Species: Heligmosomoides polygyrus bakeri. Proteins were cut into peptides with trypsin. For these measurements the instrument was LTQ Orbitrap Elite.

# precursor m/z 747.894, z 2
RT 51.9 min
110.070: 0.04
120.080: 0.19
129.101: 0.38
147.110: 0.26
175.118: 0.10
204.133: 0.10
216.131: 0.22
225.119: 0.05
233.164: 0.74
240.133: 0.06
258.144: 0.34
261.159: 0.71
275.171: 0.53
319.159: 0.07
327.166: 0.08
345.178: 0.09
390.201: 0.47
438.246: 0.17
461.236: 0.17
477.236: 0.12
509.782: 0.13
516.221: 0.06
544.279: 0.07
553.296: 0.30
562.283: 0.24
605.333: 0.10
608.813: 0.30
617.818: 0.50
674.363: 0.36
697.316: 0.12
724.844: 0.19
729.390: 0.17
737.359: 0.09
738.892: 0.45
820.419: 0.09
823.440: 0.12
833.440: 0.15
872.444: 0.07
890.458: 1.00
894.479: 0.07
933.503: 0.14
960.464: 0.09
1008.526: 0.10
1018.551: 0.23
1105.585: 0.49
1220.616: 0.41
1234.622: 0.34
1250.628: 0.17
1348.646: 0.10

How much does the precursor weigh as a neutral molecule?
The calculation (m/z − 1.00728) × 2 returns 1493.773 Da.

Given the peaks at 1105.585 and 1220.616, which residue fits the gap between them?
A difference of 115.031 is observed; it matches aspartate (D), residue mass 115.027.

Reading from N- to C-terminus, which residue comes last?
Lysine (K)

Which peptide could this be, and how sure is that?
FLESKGSALTADQK [very high, 99%]

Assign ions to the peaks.
120.080	F immonium
129.101	y1-18
147.110	y1
233.164	a2
258.144	y2-17
261.159	b2
275.171	y2
327.166	internal ESK-18
345.178	internal ESK
390.201	b3
461.236	y4
477.236	b4
509.782	y10^2
544.279	y5-18
553.296	b11^2
562.283	y5
605.333	b5
608.813	y12-18^2
617.818	y12^2
674.363	y13^2
738.892	precursor-18^2
820.419	b8
833.440	y8
872.444	y9-18
890.458	y9
933.503	b9
1018.551	y10
1105.585	b11
1220.616	b12
1234.622	y12

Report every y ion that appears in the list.
y1, y2, y4, y5, y8, y9, y10, y12 and y13.

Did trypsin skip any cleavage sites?
Yes; the enzyme missed 1, after K5.

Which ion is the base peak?
The peak at m/z 890.458 is assigned to y9, which represents the last 9 residues (GSALTADQK), charge 1+.